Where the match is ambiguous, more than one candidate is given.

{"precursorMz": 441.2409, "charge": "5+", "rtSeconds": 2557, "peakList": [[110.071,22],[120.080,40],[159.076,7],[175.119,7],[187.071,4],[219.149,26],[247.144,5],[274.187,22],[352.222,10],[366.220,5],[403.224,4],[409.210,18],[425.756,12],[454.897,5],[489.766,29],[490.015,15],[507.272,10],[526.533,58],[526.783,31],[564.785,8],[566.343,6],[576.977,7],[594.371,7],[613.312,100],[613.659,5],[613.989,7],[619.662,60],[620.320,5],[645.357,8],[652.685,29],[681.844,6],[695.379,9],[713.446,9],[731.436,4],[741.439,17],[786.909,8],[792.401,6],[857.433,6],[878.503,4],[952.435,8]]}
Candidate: VFVQRPIHPDRPDELEVR, very strong, 99%
Modified residues: none | Theoretical neutral mass: 2201.1705 Da | Precursor error: -1.1 ppm | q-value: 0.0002 | Protein's organism: Rhodotorula toruloides | Precursor neutral mass: 2201.168 Da | Residues whose order the peaks leave open: V1-F2, P6-I7, P12-D13, E14-E16
Peak annotations: 613.312 [y10^2+], 619.662 [y15^3+], 120.080 [Imm-F], 652.685 [y16^3+], 219.149 [a2], 274.187 [y2], 110.071 [Imm-H], 409.210 [y10^3+], 507.272 [y8^2+], 564.785 [y9^2+], 645.357 [y5], 786.909 [y13^2+], 576.977 [y14^3+], 175.119 [y1], 681.844 [y11^2+], 857.433 [y7], 247.144 [b2], 454.897 [y11^3+]

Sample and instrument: Species listed for the study: Yarrowia lipolytica and Rhodotorula toruloides. Sample conditions: strain: IFO0880; material: cells; method: label-free data-dependent acquisition, Orbitrap Fusion Lumos. The digest was prepared with trypsin. Dissociation method: HCD.